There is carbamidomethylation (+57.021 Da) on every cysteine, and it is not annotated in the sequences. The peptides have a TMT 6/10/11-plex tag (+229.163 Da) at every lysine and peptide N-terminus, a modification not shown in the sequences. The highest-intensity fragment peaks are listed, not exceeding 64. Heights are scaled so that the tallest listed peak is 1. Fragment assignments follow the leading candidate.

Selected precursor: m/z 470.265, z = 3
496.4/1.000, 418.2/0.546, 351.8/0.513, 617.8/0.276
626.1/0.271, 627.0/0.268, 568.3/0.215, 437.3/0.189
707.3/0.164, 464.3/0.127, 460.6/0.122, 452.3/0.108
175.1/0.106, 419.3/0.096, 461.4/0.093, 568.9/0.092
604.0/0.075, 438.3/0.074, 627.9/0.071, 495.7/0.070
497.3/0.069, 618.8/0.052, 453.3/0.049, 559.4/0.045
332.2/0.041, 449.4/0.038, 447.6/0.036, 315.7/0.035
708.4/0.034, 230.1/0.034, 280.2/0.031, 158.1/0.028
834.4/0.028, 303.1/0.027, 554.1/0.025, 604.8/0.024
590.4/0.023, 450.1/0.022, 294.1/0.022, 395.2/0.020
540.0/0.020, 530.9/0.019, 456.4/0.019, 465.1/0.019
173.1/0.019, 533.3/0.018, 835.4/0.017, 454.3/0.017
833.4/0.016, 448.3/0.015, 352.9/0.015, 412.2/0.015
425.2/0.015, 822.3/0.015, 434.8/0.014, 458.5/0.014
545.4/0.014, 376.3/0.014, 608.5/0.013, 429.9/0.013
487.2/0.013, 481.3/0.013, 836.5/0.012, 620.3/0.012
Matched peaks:
175.1 y1 +R
418.2 y4 +SGV
707.3 y7 +SSD
351.8 b2++ +KD
395.2 b3++ +S
496.4 b5++ +SD
540.0 b6++ +S
568.3 b7++ +G
617.8 b8++ +V
158.1 y1-NH3
464.3 parent-H2O+++
419.3 y4 iso1
708.4 y7 iso1
Call: KDSSDSGVR - very high
Modified residues: only the fixed ones | Molecular formula: C52[13C]8H103N15[15N]2O21 | Theoretical neutral mass: 1407.7724 Da | Explained intensity: 57% | Backbone bonds with an ion: 6 of 8 | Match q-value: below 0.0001 | Taxon: Homo sapiens | Observed mass: 1407.773 Da

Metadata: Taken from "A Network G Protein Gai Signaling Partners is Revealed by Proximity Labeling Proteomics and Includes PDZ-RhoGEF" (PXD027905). Organism(s): Homo sapiens. The protein sample was treated with trypsin for digestion. Fragmentation by CID; spectra measured on Orbitrap Fusion. Fragment m/z values are accurate only to about 0.5.